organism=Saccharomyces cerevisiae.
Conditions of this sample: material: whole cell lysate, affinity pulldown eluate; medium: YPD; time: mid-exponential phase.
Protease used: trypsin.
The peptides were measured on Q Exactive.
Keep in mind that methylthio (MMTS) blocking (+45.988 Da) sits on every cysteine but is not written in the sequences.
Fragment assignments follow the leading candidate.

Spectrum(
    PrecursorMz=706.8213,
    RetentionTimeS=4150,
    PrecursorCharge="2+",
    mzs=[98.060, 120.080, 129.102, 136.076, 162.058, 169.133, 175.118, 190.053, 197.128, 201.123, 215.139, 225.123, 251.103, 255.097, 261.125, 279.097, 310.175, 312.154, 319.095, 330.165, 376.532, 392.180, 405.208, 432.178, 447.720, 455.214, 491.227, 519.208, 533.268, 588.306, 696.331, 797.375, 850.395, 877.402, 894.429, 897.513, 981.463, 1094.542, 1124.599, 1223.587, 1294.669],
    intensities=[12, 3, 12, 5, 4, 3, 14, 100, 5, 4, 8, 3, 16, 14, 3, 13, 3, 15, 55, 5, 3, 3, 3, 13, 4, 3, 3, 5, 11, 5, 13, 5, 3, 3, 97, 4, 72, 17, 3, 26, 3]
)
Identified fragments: 136.076 immonium Y, 162.058 a1, 175.118 y1, 190.053 b1, 201.123 int(LS), 255.097 b2-CH4SO, 312.154 int(ELS-H2O), 319.095 b2, 330.165 int(ELS), 405.208 y3, 432.178 b3, 447.720 y7++, 455.214 b4-CH4SO, 519.208 b4, 533.268 y4, 696.331 y5, 797.375 y6, 877.402 y7-NH3, 894.429 y7, 981.463 y8, 1094.542 y9, 1223.587 y10
Top candidate: (ac)-M(ox)ELSPTYQTER
Certainty: very high
Next best: -
Elemental formula: C59H93N15O23S | Theoretical neutral mass: 1411.6289 Da | Precursor mass error: -0.6 ppm | Cleavages seen: 9 of 10 | Taxon: Saccharomyces cerevisiae | Residues the ladder does not order: T9-E10